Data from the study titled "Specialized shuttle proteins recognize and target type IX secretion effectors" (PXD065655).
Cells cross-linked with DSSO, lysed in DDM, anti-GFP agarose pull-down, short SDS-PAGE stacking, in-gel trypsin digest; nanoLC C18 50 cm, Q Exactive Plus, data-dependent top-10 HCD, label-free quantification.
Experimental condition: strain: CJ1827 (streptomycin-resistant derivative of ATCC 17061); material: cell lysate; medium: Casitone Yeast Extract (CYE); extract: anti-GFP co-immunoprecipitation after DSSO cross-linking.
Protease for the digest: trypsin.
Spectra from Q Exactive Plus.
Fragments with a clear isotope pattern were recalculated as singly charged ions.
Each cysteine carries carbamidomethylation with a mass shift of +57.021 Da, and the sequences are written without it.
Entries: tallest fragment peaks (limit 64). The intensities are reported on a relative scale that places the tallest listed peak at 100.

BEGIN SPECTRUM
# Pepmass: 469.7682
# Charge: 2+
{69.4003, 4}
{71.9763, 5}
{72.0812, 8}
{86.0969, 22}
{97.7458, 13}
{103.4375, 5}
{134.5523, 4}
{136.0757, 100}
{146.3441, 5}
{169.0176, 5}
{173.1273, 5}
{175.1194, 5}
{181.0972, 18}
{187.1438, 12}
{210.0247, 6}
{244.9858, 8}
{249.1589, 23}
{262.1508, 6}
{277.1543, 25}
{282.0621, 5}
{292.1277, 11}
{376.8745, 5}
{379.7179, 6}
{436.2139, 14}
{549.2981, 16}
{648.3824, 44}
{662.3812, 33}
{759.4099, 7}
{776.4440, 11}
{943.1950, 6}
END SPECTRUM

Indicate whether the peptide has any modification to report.
No reportable modification.

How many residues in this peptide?
8 residues long.

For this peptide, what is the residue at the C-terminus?
It is arginine (R).

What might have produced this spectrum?
YLLISSSR - 99%

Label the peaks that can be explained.
y1 at 175.1194, y2 at 262.1508, y4 at 436.2139, y5 at 549.2981, y6 at 662.3812, b2 at 277.1543, a2 at 249.1589, immonium L/I at 86.0969, immonium Y at 136.0757

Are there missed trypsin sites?
None were missed.